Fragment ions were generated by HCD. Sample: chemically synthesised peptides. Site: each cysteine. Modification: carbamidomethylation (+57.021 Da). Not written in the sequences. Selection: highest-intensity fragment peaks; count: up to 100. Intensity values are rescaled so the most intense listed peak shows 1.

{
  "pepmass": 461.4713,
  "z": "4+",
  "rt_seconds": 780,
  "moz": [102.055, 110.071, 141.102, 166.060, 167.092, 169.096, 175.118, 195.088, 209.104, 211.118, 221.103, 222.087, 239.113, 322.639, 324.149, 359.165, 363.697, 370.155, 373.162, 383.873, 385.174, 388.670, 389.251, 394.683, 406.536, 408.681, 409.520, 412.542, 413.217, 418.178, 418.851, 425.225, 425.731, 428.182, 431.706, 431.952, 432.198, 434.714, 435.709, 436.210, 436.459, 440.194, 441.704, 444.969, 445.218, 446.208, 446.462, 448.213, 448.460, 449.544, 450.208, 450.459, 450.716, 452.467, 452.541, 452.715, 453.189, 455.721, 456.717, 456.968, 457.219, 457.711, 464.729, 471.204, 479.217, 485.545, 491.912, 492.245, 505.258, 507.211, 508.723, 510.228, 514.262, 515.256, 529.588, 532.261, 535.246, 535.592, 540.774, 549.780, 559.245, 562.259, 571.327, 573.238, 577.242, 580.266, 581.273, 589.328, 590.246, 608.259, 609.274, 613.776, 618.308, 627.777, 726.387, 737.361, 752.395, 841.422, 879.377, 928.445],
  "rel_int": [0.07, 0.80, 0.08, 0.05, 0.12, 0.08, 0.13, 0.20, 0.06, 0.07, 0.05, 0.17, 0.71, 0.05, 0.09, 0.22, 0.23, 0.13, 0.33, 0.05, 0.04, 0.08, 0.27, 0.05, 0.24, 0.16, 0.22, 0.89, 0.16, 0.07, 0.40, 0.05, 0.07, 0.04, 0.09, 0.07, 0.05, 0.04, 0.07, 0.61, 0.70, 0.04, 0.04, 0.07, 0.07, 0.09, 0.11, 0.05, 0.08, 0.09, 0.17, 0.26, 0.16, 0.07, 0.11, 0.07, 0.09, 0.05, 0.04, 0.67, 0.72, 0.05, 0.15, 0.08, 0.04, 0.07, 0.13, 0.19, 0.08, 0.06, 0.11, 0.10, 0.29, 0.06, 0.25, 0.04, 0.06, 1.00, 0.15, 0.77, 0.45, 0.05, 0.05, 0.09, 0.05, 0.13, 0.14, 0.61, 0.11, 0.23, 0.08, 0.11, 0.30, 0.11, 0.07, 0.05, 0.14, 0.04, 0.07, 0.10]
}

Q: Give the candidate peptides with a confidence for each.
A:
1) THMTHHAVSDHEATLR (prob. 0.99)

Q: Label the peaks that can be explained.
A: Imm-E at 102.055; Imm-H at 110.071; y1 at 175.118; int(HA) at 209.104; a2 at 211.118; b2-H2O at 221.103; b2 at 239.113; y6++ at 363.697; b3 at 370.155; b6++ at 373.162; y3 at 389.251; b7++ at 408.681; y11+++ at 412.542; b11+++ at 418.851; y15++++ at 436.210; y15++++ iso1 at 436.459; b4-H2O at 453.189; y8-H2O++ at 455.721; precursor-H2O++++ at 456.968; precursor-NH3++++ at 457.219; y8++ at 464.729; b4 at 471.204; b13+++ at 485.545; y13+++ at 491.912; y13+++ iso1 at 492.245; y9-H2O++ at 505.258; int(HMTH) at 507.211; y9++ at 514.262; y14+++ at 535.592; y10-H2O++ at 540.774; y10++ at 549.780; b10++ at 559.245; a5 at 580.266; y15+++ at 581.273; y5 at 589.328; b5-H2O at 590.246; b5 at 608.259; y11++ at 618.308; b11++ at 627.777; y6 at 726.387; y13++ at 737.361; y7 at 841.422; y8 at 928.445